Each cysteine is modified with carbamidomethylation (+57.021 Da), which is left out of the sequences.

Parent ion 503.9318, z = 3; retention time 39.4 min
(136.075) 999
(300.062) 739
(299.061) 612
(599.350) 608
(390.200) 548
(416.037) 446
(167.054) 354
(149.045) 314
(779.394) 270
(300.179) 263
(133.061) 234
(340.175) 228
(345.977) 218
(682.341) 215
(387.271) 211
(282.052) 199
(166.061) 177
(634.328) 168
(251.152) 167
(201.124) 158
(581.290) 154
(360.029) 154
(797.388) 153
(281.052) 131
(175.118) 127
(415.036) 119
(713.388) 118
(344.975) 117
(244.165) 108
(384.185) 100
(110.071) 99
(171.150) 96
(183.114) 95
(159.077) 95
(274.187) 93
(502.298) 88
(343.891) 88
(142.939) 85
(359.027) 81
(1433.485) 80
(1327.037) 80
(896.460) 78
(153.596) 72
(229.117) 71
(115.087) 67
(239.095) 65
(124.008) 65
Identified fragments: 175.118 y1 +R, 274.187 y2 +V, 387.271 y3 +L, 502.298 y4 +D, 599.350 y5 +P, 300.179 y5²⁺, 713.388 y6 +N, 251.152 b2 +IH, 634.328 b7, 797.388 b8 +Y, 779.394 b8-H2O, 390.200 b8-H2O²⁺, 384.185 int(PATGG), 110.071 Imm-H, 136.075 Imm-Y
Putative peptide: IHPATGGYNPDLVR
P(correct): 0.99
Elemental formula: C67H104N20O20
Monoisotopic mass: 1508.7736 Da
Precursor mass error: -0.0 ppm
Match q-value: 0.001
Protein's organism: Homo sapiens
Observed mass: 1508.774 Da
Order taken from the database: I1-H2, P3-G7

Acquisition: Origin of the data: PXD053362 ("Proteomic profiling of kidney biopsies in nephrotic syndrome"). Sample from Homo sapiens. Conditions of this sample: material: laser-microdissected kidney biopsy tissue (FFPE); clinical group: idiopathic nephrotic syndrome. Cleaved with trypsin. Spectra were acquired by HCD fragmentation; the instrument was Orbitrap Exploris 480.